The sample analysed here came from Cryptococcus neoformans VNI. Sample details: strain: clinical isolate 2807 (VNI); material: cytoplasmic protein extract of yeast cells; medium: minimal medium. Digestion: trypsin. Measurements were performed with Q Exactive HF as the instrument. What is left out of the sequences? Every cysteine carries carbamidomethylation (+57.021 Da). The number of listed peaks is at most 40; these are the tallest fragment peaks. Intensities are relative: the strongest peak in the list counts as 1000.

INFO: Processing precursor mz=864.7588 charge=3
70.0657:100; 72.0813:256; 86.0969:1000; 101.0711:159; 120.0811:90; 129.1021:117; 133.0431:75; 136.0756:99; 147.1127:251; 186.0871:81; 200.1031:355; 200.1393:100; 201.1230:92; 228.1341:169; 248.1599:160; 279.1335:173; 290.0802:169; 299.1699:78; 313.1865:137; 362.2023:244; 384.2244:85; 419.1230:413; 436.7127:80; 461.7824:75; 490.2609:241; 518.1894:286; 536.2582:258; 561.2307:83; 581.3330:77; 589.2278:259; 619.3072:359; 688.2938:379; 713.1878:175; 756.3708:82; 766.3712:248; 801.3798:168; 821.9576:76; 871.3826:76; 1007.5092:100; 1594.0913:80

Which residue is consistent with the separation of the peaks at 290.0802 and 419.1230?
They sit 129.0428 apart, and that matches glutamate (E) (residue mass 129.0426).

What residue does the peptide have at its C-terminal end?
Lysine [K].

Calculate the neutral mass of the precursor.
By the relation M = (m/z − 1.00728) × 3, M is 2591.255 Da.

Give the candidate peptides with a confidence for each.
CEEVAVLAQALNGTEGAIFEQNTK
Reliability: 0.99

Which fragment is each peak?
72.0813 = imm. V | 86.0969 = imm. L/I | 101.0711 = imm. Q | 120.0811 = imm. F | 129.1021 = y1-H2O | 133.0431 = a1 | 147.1127 = y1 | 200.1031 = int(AQ) | 200.1393 = int(LN-CO) | 228.1341 = int(LN) | 248.1599 = y2 | 290.0802 = b2 | 299.1699 = int(ALN) | 313.1865 = int(LAQ) | 362.2023 = y3 | 384.2244 = int(LAQA) | 419.1230 = b3 | 490.2609 = y4 | 518.1894 = b4 | 561.2307 = a5 | 589.2278 = b5 | 619.3072 = y5 | 688.2938 = b6 | 766.3712 = y6 | 801.3798 = b7 | 1007.5092 = y9